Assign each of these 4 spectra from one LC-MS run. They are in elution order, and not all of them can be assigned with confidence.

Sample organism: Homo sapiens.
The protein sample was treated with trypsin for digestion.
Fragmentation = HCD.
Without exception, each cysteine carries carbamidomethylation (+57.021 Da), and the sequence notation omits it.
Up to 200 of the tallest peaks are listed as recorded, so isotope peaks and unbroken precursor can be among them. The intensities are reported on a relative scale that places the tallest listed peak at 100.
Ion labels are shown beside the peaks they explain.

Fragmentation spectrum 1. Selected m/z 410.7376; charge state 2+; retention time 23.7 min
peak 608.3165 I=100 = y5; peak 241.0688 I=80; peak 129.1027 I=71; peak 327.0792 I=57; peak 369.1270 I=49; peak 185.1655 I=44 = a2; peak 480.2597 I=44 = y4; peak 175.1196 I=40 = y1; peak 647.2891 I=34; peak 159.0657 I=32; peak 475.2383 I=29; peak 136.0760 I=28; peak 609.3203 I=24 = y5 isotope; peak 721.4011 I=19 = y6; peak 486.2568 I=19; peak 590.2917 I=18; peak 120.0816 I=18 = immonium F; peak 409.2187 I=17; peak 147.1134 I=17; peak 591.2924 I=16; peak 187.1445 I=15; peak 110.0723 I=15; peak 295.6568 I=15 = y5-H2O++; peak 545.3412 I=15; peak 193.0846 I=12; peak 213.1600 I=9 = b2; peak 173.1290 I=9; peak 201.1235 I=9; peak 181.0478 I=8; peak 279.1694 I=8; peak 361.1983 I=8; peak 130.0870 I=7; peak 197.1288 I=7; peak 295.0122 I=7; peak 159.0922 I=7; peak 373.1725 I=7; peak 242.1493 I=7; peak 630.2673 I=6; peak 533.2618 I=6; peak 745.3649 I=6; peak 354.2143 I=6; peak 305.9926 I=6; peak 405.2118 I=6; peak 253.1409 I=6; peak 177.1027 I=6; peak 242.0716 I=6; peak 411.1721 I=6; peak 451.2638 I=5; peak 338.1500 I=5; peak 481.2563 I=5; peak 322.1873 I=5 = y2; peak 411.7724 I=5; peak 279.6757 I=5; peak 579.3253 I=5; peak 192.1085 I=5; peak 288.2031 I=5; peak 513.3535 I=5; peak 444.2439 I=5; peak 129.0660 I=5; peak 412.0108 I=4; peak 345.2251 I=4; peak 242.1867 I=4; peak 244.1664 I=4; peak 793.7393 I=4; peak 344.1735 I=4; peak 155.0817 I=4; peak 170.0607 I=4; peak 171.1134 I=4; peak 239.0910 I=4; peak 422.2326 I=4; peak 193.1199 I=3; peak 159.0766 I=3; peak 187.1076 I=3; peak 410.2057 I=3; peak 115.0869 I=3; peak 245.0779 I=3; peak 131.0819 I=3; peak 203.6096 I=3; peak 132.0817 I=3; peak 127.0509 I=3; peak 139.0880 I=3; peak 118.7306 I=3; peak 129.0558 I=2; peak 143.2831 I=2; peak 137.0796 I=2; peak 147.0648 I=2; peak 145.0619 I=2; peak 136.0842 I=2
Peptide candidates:
#1 VLQASFR, 0.95
Modified residues: none
Backbone bonds with an ion: 5 of 6
From protein: Abnormal spindle-like microcephaly-associated protein (ASPM, Q8IZT6)
Precursor neutral mass: 819.461 Da

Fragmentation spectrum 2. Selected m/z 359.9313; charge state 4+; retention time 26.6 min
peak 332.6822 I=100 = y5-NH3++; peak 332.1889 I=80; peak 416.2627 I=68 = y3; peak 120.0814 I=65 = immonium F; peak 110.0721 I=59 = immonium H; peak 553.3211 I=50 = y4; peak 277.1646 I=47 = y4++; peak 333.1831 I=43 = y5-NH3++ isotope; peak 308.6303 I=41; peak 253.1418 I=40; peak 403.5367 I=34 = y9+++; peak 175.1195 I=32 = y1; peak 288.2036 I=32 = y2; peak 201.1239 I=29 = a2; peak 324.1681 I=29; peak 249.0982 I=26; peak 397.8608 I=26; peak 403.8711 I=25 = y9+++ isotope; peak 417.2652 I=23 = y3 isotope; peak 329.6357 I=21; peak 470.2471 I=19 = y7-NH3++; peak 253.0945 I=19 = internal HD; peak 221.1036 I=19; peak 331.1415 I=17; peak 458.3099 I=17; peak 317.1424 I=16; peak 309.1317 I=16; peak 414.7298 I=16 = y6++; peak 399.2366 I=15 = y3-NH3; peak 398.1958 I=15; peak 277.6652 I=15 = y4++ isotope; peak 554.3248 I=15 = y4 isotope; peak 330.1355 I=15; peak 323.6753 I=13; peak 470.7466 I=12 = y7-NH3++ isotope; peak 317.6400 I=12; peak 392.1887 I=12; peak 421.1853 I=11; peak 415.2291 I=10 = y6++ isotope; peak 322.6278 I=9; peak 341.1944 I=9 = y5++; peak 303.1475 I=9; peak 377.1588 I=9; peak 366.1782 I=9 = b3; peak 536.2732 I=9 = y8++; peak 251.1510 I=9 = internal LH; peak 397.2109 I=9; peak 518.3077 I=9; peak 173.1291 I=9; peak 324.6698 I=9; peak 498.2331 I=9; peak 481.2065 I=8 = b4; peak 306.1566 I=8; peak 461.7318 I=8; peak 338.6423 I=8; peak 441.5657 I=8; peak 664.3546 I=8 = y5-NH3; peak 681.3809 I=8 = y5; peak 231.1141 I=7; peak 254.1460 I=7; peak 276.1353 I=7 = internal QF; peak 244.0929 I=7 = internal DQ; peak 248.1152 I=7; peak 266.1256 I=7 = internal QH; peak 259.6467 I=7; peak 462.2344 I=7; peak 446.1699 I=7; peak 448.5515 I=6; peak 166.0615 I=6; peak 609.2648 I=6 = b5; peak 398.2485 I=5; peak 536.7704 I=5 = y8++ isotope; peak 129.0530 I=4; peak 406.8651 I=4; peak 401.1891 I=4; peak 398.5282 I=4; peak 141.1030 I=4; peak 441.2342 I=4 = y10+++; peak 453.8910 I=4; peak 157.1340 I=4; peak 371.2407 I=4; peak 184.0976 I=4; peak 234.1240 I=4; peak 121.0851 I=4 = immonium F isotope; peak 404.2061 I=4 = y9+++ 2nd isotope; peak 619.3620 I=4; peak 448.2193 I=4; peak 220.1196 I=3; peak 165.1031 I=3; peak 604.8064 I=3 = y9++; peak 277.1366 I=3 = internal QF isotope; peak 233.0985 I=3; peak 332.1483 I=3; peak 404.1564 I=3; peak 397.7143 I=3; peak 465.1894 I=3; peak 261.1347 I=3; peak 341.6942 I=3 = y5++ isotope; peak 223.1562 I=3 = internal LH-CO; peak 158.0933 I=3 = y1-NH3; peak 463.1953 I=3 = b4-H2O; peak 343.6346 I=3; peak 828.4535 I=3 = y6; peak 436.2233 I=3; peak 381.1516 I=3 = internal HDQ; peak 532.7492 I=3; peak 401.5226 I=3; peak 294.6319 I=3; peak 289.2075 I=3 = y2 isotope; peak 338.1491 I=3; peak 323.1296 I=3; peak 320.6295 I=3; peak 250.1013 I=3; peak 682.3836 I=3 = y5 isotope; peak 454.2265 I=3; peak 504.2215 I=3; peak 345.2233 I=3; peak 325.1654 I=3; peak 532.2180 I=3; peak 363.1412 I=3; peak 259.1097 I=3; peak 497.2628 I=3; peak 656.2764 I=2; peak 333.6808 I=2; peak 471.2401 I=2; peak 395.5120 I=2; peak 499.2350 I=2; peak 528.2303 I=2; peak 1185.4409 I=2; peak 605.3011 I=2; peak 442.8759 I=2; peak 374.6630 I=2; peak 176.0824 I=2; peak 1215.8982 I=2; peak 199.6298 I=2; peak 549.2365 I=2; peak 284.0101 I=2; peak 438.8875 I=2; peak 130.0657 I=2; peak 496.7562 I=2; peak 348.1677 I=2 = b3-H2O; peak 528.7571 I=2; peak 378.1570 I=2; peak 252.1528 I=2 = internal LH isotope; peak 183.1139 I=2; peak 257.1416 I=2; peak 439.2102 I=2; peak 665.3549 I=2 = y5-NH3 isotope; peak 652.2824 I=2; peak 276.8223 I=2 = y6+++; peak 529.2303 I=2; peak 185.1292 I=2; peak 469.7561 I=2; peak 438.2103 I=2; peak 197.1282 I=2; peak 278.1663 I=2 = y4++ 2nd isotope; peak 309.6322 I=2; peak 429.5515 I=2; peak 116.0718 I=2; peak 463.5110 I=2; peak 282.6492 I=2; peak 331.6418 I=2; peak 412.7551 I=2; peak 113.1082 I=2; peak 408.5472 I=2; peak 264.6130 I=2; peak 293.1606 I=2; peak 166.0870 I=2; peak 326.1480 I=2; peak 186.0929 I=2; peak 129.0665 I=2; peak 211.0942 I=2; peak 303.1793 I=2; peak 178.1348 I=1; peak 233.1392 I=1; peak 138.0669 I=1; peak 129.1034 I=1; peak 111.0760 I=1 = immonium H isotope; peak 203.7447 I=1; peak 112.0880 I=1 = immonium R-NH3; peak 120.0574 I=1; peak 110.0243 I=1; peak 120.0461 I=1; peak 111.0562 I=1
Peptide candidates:
#1 DLHDQFQHQLR, 0.99
Modified residues: none
Backbone bonds with an ion: 10 of 10
From protein: Vacuolar protein sorting-associated protein 11 homolog (VPS11, Q9H270)
Precursor neutral mass: 1435.696 Da

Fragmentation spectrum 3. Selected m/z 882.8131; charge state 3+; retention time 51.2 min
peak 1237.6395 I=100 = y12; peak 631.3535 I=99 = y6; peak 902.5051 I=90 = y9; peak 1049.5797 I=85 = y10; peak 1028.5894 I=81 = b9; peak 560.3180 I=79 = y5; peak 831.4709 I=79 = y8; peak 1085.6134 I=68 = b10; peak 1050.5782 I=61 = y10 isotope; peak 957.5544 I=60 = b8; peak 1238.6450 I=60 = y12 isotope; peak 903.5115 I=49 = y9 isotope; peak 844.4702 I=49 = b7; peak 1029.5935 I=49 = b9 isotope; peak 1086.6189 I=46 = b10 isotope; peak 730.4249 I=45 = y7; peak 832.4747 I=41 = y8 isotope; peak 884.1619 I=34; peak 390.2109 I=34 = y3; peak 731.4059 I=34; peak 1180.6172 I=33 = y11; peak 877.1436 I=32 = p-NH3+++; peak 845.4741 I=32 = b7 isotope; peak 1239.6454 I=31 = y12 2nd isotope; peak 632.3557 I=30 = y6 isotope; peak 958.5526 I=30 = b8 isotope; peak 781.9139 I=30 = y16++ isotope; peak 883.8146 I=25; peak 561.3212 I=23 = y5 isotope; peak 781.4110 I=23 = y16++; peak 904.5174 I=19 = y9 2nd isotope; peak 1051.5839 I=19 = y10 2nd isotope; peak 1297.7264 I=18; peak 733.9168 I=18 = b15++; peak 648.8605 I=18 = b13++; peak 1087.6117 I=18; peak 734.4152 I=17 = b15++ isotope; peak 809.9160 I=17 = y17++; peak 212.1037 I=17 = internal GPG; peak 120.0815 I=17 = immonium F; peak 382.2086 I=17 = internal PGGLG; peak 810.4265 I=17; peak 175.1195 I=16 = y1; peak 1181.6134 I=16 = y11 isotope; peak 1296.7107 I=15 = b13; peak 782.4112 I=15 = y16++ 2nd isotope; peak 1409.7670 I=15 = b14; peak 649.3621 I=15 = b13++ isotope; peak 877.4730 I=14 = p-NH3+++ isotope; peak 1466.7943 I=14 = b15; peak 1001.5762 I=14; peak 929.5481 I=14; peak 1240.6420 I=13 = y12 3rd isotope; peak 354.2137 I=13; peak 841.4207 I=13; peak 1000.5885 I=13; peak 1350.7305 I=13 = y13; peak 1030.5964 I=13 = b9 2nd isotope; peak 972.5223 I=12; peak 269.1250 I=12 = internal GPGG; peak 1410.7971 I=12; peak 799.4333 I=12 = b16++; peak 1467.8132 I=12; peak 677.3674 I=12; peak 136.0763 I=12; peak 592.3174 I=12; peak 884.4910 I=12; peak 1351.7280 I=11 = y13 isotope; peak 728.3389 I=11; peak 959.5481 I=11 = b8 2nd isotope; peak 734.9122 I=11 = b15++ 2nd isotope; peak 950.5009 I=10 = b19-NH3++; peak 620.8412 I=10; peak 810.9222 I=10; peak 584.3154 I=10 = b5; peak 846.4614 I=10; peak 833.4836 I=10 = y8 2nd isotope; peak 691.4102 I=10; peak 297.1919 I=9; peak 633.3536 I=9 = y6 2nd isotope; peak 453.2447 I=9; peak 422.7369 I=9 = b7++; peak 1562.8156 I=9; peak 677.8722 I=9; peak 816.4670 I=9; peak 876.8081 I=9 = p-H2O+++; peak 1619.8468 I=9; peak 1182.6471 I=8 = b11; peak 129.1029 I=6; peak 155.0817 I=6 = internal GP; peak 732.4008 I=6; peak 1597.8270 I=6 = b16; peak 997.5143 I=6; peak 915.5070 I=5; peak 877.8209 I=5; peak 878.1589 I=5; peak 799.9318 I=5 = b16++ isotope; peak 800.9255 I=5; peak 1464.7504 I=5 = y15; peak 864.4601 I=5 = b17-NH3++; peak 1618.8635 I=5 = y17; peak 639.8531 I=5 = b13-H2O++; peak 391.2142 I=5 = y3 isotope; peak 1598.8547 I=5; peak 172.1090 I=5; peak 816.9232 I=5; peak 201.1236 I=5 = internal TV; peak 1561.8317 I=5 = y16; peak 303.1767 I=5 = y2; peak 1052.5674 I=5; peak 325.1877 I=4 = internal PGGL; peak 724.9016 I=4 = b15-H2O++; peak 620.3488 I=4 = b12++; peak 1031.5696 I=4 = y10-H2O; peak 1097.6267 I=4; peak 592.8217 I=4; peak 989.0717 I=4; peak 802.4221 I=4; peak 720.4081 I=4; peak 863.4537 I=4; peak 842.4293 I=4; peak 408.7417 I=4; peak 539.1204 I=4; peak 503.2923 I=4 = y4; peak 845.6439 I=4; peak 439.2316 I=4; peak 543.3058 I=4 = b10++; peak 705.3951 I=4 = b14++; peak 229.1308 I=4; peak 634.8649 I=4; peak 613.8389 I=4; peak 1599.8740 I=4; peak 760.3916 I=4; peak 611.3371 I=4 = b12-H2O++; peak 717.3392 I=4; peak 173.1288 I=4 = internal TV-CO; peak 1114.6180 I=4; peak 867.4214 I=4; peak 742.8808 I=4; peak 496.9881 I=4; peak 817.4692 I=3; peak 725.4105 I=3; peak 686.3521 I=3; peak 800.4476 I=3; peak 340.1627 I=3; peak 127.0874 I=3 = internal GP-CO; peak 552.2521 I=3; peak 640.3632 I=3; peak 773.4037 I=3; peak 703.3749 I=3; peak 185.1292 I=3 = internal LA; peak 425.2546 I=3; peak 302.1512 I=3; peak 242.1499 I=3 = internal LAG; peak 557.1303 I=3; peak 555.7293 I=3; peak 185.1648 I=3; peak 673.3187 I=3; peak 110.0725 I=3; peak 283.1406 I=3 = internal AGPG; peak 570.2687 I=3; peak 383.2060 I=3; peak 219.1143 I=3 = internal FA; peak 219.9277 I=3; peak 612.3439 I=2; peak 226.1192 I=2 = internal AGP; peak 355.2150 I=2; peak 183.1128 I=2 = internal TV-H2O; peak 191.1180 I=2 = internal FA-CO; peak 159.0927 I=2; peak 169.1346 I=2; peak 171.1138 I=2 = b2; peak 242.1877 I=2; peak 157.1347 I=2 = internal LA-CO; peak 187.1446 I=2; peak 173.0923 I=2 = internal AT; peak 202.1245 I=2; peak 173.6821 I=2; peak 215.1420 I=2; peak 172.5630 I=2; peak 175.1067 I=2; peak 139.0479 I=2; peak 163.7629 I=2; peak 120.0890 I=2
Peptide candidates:
#1 IGRQEFLLAGPGGLGMFATVAGISQR, 0.99
Modified residues: none
Backbone bonds with an ion: 21 of 25
From protein: Transforming growth factor-beta receptor-associated protein 1 (TGFBRAP1, Q8WUH2)
Precursor neutral mass: 2645.417 Da

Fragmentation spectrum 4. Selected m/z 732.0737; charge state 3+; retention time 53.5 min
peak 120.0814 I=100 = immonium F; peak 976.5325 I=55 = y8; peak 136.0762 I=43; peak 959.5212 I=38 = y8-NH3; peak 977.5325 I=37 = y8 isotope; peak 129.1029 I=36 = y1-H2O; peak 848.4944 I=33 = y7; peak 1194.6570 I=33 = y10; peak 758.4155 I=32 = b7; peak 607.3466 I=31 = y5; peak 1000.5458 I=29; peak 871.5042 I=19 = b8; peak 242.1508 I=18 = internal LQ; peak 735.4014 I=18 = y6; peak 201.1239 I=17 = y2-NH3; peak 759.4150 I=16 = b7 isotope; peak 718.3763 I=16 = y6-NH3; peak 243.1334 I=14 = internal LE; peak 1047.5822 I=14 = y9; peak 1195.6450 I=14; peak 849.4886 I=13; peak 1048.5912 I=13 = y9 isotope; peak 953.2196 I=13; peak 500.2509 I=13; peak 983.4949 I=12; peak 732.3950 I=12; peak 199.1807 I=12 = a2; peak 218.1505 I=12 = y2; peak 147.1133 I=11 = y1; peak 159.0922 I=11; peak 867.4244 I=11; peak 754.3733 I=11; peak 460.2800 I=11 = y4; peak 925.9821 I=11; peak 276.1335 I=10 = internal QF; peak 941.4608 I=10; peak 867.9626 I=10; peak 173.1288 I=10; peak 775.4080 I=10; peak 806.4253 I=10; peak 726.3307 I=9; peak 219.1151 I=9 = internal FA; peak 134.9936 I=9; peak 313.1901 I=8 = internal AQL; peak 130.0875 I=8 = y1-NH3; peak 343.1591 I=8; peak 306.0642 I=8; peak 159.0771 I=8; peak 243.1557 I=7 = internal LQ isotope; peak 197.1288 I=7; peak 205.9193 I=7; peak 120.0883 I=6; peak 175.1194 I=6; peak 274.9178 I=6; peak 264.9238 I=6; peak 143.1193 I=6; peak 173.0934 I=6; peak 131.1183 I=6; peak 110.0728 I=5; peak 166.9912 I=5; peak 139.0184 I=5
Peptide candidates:
#1 ILQQAGFIQFAQLQFLEAK at M+1, 0.60
#2 ILQQAGFIQ(+0.98)FAQLQFLEAK, 0.30
A deamidated peptide is hard to tell from a heavier isotope of the unmodified one.
From protein: Transforming growth factor-beta receptor-associated protein 1 (TGFBRAP1, Q8WUH2)
Precursor neutral mass: 2193.199 Da (M+1 peak)